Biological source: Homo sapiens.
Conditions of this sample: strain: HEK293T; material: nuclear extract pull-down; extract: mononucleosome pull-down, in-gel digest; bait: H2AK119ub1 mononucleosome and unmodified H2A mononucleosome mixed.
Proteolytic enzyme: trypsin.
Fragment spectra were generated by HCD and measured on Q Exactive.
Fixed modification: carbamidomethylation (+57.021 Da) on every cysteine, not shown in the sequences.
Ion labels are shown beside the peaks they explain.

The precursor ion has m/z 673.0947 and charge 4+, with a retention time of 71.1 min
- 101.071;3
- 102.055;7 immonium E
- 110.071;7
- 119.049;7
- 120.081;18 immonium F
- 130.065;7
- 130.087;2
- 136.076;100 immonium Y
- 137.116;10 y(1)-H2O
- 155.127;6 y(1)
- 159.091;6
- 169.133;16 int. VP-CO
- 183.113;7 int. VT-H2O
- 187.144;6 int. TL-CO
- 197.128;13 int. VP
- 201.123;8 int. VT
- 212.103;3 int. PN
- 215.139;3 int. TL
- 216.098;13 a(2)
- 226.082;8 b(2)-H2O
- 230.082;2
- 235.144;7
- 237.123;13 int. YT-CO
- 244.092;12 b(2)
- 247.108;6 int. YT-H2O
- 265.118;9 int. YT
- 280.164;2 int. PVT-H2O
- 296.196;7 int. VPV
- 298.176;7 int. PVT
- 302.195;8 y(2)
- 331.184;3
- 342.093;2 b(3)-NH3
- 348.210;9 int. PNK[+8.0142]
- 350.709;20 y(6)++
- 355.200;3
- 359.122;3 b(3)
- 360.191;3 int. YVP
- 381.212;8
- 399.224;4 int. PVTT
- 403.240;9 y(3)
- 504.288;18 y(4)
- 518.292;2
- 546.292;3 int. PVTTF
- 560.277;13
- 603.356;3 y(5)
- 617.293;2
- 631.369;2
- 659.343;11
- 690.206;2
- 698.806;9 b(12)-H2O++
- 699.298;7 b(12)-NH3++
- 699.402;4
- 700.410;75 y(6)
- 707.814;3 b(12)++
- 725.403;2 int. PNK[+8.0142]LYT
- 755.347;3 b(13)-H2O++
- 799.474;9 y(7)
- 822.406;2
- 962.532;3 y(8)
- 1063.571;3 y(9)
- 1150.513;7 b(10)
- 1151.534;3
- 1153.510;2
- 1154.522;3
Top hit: NEDEDSPNK[+8.0142]LYTLVTYVPVTTFK[+8.0142] - confident, 99%
Modified residues: a heavy SILAC label on K9 and a heavy SILAC label on K23
Elemental formula: C109[13C]12H185N23[15N]4O41
Monoisotopic mass: 2688.3505 Da
Error: -0.3 ppm
Cleavages seen: 13 of 22
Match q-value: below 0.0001
Source protein: Large ribosomal subunit protein eL31 (RPL31, P62899)
Residues: 93-115
Precursor neutral mass: 2688.350 Da